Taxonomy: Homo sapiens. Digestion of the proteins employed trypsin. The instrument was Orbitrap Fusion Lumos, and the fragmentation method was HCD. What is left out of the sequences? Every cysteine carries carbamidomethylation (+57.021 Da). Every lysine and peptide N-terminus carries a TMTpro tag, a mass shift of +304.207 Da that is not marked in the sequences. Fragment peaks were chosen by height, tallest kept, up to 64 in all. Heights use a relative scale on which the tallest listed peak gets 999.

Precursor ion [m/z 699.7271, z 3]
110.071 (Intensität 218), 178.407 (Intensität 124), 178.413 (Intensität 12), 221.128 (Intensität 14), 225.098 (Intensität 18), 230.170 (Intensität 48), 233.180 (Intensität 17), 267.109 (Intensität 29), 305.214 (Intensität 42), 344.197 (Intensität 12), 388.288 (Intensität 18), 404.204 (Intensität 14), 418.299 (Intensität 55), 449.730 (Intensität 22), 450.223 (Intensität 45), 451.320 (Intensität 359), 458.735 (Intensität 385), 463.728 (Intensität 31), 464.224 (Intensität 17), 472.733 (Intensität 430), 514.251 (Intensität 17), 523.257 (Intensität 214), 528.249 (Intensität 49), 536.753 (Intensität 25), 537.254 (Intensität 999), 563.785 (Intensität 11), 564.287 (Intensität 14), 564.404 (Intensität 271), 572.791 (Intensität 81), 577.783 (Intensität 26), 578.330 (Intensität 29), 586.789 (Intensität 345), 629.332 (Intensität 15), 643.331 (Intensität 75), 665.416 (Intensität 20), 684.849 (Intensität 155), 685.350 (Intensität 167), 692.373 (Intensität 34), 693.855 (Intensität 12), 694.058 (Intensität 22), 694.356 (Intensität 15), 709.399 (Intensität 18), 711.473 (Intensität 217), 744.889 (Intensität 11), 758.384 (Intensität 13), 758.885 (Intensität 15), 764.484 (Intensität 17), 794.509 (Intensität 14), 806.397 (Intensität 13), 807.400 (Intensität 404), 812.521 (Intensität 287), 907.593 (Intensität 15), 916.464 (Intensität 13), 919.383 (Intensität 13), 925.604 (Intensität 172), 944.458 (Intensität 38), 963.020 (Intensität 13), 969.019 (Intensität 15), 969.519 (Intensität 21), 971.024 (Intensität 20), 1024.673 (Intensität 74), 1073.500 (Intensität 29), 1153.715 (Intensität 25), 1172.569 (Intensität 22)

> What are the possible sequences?
LCNDHEVLTFIK
Certainty: very strong

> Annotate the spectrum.
110.07 H immonium, 267.11 int(HE), 305.21 intact tag, 418.30 b1, 451.32 y1, 463.73 b5-H2O(2+), 464.22 b5-NH3(2+), 472.73 b5(2+), 528.25 b6-H2O(2+), 537.25 b6(2+), 564.40 y2, 577.78 b7-H2O(2+), 578.33 b2, 586.79 b7(2+), 643.33 b8(2+), 684.85 b9-H2O(2+), 685.35 b9-H2O(2+) iso1, 692.37 b3, 693.86 b9(2+), 694.06 precursor-NH3(3+), 694.36 b9(2+) iso1, 711.47 y3, 758.38 b10-H2O(2+), 758.89 b10-H2O(2+) iso1, 794.51 y4-H2O, 807.40 b4, 812.52 y4, 907.59 y5-H2O, 916.46 a5, 925.60 y5, 944.46 b5, 1024.67 y6, 1073.50 b6, 1153.72 y7, 1172.57 b7

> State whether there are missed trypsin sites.
No missed sites.

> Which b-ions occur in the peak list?
b1, b2, b3, b4, b5, b6, b7, b8 and b9.